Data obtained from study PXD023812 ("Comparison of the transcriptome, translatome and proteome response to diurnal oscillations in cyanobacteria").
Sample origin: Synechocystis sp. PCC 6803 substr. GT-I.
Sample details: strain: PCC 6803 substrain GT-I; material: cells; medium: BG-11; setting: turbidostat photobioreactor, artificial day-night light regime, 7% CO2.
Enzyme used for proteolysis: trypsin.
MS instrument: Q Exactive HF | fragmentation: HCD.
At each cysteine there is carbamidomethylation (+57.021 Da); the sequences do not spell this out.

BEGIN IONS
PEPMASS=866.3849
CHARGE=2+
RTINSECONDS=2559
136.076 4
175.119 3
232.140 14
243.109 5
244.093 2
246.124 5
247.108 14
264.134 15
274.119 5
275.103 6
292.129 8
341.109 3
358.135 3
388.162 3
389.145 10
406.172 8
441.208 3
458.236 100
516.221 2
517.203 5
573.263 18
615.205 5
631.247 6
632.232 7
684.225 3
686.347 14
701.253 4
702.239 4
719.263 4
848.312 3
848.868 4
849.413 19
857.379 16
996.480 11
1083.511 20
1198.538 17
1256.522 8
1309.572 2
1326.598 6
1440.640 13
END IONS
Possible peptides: {"QYNQDSFYLDPEGR": "99%"}
Modifications: none
Formula: C76H106N20O27
Calculated mass: 1730.7536 Da
Mass error: +0.9 ppm
Backbone bonds with an ion: 11 of 13
Order not shown by the fragments: Q1-Y2, P11-E12
Peak annotations: 175.119 -> y1 | 232.140 -> y2 | 458.236 -> y4 | 573.263 -> y5 | 686.347 -> y6 | 849.413 -> y7 | 996.480 -> y8 | 1083.511 -> y9 | 1198.538 -> y10 | 1326.598 -> y11 | 1440.640 -> y12 | 292.129 -> b2 | 406.172 -> b3 | 441.208 -> y4-NH3 | 1309.572 -> y11-NH3 | 274.119 -> b2-H2O | 275.103 -> b2-NH3 | 388.162 -> b3-H2O | 389.145 -> b3-NH3 | 516.221 -> b4-H2O | 517.203 -> b4-NH3 | 631.247 -> b5-H2O | 632.232 -> b5-NH3 | 719.263 -> b6-NH3 | 1256.522 -> b10-H2O | 264.134 -> a2 | 857.379 -> p-H2O²⁺ | 243.109 -> internal-NQ | 244.093 -> internal-QD | 358.135 -> internal-NQD | 136.076 -> imm Y